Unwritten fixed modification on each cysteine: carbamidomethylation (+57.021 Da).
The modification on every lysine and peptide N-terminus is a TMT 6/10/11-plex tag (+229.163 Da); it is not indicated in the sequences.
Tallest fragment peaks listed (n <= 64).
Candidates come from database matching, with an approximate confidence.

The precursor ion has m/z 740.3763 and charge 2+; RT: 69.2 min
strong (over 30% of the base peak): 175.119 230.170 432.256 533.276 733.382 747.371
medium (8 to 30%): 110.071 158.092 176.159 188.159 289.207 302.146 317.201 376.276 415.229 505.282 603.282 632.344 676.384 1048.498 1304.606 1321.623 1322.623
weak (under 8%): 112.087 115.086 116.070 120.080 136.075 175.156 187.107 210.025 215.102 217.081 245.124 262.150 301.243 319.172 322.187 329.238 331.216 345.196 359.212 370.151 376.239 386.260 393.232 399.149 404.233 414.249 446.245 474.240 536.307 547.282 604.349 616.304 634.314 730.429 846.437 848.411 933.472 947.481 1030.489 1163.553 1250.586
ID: SSEVDVSDLGSR (confidence 0.99)
Modified residues: only the fixed ones
Matched intensity: 71%
Cleavages seen: 11 of 11
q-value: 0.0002
Protein match: Single Ig IL-1-related receptor (SIGIRR, Q6IA17)
Position in protein: 382-393
Protein's organism: Homo sapiens
Precursor neutral mass: 1478.738 Da
Residues the ladder does not order: none
Peak identities: 175.119 y1 | 262.150 y2 | 319.172 y3 | 432.256 y4 | 547.282 y5 | 634.314 y6 | 733.382 y7 | 848.411 y8 | 947.481 y9 | 474.240 y9(2+) | 1163.553 y11 | 317.201 b1 | 404.233 b2 | 533.276 b3 | 632.344 b4 | 747.371 b5 | 846.437 b6 | 933.472 b7 | 1048.498 b8 | 158.092 y1-17 | 245.124 y2-17 | 302.146 y3-17 | 414.249 y4-18 | 415.229 y4-17 | 616.304 y6-18 | 1030.489 b8-18 | 289.207 a1 | 376.239 a2 | 505.282 a3 | 604.349 a4 | 187.107 internal VS | 215.102 internal VD | 217.081 internal SE | 112.087 imm R-17 | 230.170 tag ion

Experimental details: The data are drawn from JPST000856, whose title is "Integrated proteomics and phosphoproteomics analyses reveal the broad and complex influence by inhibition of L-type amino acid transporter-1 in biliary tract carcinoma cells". Source species: Homo sapiens. Peptides were generated by digestion with trypsin. Instrument for these spectra: Q Exactive.